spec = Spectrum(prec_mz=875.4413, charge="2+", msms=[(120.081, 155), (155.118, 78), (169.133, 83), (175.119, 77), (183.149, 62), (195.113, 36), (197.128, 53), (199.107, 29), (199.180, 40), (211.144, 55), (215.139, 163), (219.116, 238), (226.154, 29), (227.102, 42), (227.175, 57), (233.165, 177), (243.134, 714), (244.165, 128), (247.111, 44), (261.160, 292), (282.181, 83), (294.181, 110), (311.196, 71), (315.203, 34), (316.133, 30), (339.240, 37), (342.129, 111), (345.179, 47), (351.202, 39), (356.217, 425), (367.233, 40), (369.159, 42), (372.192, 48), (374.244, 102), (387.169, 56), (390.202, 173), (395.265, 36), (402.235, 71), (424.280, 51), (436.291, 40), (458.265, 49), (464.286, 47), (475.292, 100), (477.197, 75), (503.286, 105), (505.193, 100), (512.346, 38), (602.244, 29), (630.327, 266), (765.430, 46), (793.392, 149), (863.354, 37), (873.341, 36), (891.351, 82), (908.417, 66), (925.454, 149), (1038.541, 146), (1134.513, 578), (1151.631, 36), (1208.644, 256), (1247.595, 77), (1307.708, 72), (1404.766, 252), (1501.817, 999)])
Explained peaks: 243.134 is b2, 1134.513 is y10, 356.217 is b3, 630.327 is y6, 390.202 is internal ELF, 215.139 is a2, 120.081 is immonium F, 793.392 is y7, 244.165 is y2, 342.129 is internal PED, 503.286 is b4, 374.244 is internal LFL, 475.292 is a4, 505.193 is internal PEDY, 1247.595 is y11, 402.235 is y4, 908.417 is y8, 387.169 is internal PMSA, 372.192 is internal ELF-H2O, 315.203 is y3, 316.133 is internal PMS, 226.154 is y2-H2O, 602.244 is internal PEDYP
Best hit: LELFLPEDYPMSAPK
Conf.: confident
Competing matches: -
Modifications: none
Molecular formula: C82H124N16O24S
Error: -0.8 ppm
Share of listed intensity explained: 46%
Cleavages seen: 10 of 14
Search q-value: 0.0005
Neutral mass: 1748.868 Da
Stretches of unproven order: L1-E2, P6-E7, P10-M11, P14-K15

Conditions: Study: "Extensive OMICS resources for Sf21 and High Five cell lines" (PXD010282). The study's record names Spodoptera frugiperda and Trichoplusia ni. Sample details: strain: Sf21; material: cells; extract: tryptic peptides, high pH reversed-phase prefractionated; method: MaxQuant Andromeda peak list, HCD FTMS. The protease used was trypsin. The software merged each recognised isotope cluster into one peak at charge 1.